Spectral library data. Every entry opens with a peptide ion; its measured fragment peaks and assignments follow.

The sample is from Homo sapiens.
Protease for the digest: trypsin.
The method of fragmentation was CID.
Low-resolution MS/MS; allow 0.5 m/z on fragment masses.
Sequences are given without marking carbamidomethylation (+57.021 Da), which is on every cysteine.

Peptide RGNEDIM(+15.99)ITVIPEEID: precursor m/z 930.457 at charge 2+
[
354.35  1
356.25  8
357.21  1
441.37  3
469.25  12
470.38  3
564.60  2
569.43  1
572.39  1
582.38  2
583.52  1
584.39  1
586.31  1
602.31  71 y5
603.32  15 y5 isotope
604.35  1
630.02  3 b11++
685.44  1
686.49  2
715.41  26 y6
716.42  7 y6 isotope
717.40  1
747.91  1
751.44  1
782.62  2
796.29  1
798.72  2
800.77  1
804.63  1
807.34  7
808.10  4
815.59  2
826.63  2
832.42  3 b7
855.73  2
857.59  2
864.20  15 b15++
865.18  2
884.80  1
885.71  2
893.56  3
894.54  3
895.64  2
900.49  2
908.69  2
911.58  6
912.50  11
913.49  6
914.58  1
915.58  5 y8
916.70  2 y8 isotope
917.63  2
945.58  7 b8
946.53  2 b8 isotope
1028.56  2
1029.74  1
1046.59  3 b9
1145.64  30 b10
1146.64  14 b10 isotope
1147.74  3
1258.76  100 b11
1259.76  52 b11 isotope
1260.71  16
1261.48  1
]
Match confidence: firm, 99%